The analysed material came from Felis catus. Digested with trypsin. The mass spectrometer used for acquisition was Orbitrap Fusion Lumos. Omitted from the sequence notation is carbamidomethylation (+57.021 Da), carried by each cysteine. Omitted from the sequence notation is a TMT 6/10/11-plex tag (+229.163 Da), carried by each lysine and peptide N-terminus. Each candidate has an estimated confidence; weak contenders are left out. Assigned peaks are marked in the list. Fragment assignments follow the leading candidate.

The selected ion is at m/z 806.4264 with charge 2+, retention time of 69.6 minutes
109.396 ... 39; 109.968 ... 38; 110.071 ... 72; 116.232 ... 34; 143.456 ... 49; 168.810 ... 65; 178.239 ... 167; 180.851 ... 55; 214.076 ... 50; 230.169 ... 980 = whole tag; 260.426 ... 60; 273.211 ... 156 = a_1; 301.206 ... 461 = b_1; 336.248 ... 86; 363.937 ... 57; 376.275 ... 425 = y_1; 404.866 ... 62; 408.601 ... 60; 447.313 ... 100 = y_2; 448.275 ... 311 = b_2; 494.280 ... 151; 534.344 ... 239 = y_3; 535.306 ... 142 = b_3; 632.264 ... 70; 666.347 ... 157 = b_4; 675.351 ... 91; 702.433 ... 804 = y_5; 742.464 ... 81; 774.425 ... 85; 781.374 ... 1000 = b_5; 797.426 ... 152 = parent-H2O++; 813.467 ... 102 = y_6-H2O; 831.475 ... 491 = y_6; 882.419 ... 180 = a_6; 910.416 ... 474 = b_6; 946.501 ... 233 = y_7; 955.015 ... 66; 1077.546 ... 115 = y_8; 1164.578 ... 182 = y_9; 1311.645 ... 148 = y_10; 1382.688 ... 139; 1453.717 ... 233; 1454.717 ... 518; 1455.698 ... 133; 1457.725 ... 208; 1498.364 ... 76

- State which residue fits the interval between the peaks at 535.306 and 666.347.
  The distance between the peaks is 131.041, which fits the residue mass of methionine (M), 131.040.

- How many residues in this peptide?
  The peptide is 11 residues long.

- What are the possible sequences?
  AFSMDEPASAK
Posterior probability: 0.99
Close rivals: none